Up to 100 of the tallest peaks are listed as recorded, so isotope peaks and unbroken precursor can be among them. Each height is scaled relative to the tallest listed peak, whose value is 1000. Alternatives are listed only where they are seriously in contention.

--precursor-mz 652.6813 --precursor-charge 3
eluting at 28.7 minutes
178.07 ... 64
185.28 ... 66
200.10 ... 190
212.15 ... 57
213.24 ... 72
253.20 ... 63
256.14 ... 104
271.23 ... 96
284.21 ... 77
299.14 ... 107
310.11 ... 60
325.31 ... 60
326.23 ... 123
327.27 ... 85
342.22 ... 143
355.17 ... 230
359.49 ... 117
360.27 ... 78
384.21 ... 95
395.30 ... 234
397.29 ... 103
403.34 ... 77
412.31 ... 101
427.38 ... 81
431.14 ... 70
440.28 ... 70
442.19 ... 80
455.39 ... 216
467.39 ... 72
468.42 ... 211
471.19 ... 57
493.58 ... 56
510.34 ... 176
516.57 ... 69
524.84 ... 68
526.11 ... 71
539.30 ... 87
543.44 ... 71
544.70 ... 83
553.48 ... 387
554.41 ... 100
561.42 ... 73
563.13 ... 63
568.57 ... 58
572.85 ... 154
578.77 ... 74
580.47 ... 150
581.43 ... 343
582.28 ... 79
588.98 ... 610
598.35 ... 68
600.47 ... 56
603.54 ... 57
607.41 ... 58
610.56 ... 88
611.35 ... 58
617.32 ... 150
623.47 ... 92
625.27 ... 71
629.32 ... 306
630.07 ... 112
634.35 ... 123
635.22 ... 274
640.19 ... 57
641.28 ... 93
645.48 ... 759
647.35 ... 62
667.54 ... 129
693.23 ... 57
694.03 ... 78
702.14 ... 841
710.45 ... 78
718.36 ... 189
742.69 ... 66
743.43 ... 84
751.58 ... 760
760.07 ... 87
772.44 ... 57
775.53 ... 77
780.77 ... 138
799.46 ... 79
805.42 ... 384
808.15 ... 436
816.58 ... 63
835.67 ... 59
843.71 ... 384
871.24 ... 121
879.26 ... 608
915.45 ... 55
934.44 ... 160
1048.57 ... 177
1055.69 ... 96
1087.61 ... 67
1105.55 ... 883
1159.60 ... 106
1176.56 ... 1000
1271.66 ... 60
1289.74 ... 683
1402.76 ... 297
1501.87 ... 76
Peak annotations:
395.30: y(3) +YGR
510.34: y(4) +D
581.43: y(5) +A
718.36: y(6) +H
805.42: y(7) +S
403.34: y(7)++
934.44: y(8) +E
1048.57: y(9) +N
524.84: y(9)++
1105.55: y(10) +G
553.48: y(10)++
1176.56: y(11) +A
588.98: y(11)++
1289.74: y(12) +L
645.48: y(12)++
1402.76: y(13) +I
702.14: y(13)++
1501.87: y(14) +V
751.58: y(14)++
808.15: y(15)++ +I
539.30: y(15)+++
843.71: y(16)++ +A
879.26: y(17)++ +A
629.32: y(18)+++ +K
200.10: b(2) +AK
271.23: b(3) +A
342.22: b(4) +A
455.39: b(5) +I
667.54: b(7) +VI
1159.60: y(11)-NH3
1271.66: y(12)-H2O
253.20: b(3)-H2O
325.31: b(4)-NH3
427.38: a(5)
582.28: y(5) iso1
Putative peptide: AKAAIVILAGNESHADYGR - confident, 99%
Mods: none; Chemical formula: C85H138N26O27; Theoretical neutral mass: 1955.0225 Da

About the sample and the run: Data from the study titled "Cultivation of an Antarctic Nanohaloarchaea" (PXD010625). Recorded for this sample: run type: fraction series; organism: Candidatus Nanohaloarchaeum antarcticus with Halorubrum lacusprofundi (enrichment co-culture); material: cells (whole cell protein extract); extract: SDS-PAGE gel slice, in-gel trypsin digest; fraction: gel slice above 315 kDa. Proteolytic enzyme: trypsin. Instrument of acquisition: Orbitrap Fusion Lumos. Low-resolution MS/MS; allow 0.5 m/z on fragment masses.